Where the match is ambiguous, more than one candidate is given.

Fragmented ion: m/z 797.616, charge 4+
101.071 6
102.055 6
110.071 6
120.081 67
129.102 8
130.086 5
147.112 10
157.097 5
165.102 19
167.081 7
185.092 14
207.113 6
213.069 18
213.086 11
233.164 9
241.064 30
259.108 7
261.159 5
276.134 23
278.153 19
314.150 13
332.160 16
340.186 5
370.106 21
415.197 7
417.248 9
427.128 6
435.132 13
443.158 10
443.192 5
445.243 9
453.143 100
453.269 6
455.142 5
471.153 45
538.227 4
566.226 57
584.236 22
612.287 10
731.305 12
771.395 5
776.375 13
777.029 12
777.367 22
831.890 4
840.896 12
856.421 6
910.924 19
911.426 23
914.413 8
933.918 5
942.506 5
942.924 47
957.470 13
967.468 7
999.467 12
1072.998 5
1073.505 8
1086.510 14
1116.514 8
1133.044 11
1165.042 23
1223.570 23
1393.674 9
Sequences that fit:
#1 C[+39.9949]PETLFQPSFIGM[+15.9949]ESAGIHETTYNSIMK (prob. 0.75)
Precursor neutral mass: 3186.435 Da
Fragment matches:
mz,ion
453.14,b(4)-18
120.08,immonium F
566.23,b(5)-18
942.92,y(17)^2+
471.15,b(4)
241.06,b(2)
911.43,y(17)-64^2+ isotope
1165.04,y(21)^2+
1223.57,y(10)
276.13,internal-FQ
777.37,y(21)^3+ isotope
584.24,b(5)
370.11,b(3)
278.15,y(2)
910.92,y(17)-64^2+
213.07,a(2)
332.16,internal-PSF
1086.51,y(9)
185.09,internal-PS
957.47,y(8)
776.38,y(14)^2+
314.15,internal-PSF-18
999.47,y(18)^2+
777.03,y(21)^3+
840.90,y(15)^2+
731.31,b(6)
1133.04,y(21)-64^2+
443.16,a(4)
612.29,y(10)^2+
147.11,y(1)
233.16,internal-LF-28
1393.67,y(12)
445.24,internal-PSFI
129.10,y(1)-18
1073.51,y(19)^2+ isotope
1116.51,y(20)^2+
914.41,y(16)^2+
967.47,y(18)-64^2+
167.08,internal-PS-18
856.42,y(7)
110.07,immonium H
101.07,immonium Q
102.06,immonium E
1073.00,y(19)^2+
130.09,y(1)-17
261.16,internal-LF
933.92,y(17)-18^2+
157.10,internal-PS-28
831.89,y(15)-18^2+

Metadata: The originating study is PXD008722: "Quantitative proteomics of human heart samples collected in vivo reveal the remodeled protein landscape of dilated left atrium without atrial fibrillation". Taxonomy: Homo sapiens. Sample conditions: material: right atrium biopsy; clinical group: mitral valve regurgitation; fraction: 3. The digestion used trypsin. The instrument was Q Exactive, and the fragmentation method was HCD.